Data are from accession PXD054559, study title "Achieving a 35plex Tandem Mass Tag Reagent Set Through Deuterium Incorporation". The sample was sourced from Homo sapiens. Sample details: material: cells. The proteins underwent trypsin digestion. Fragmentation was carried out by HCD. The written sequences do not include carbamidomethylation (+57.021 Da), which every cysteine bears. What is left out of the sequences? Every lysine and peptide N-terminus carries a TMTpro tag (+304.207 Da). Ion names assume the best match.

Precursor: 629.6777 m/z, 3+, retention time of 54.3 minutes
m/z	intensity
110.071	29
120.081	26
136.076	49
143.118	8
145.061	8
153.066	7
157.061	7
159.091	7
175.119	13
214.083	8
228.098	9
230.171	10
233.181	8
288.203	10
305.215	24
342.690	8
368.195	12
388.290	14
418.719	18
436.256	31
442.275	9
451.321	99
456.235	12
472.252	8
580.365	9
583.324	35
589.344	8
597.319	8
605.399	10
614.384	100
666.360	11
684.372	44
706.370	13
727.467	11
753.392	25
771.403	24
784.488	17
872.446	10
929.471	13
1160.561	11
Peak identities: 451.32 is y(1) +K; 614.38 is y(2) +Y; 727.47 is y(3) +L; 784.49 is y(4) +G; 436.26 is b(1) +M; 583.32 is b(2) +F; 684.37 is b(3) +T; 771.40 is b(4) +S; 872.45 is b(5) +T; 929.47 is b(6) +G; 1160.56 is b(9) +SSG; 666.36 is b(3)-H2O; 753.39 is b(4)-H2O; 145.06 is internal GS; 120.08 is Imm-F; 136.08 is Imm-Y; 305.22 is intact tag
Shortlist:
  MFTSTGSSGLYK (99%)
Modified residues: only the fixed ones
Calculated monoisotopic mass: 1886.0105 Da
Precursor mass error: +0.4 ppm
Intensity explained: 69%
Protein match: Ubiquitin-associated domain-containing protein 2 (UBAC2, Q8NBM4)
Neutral mass: 1886.011 Da
Order taken from the database: none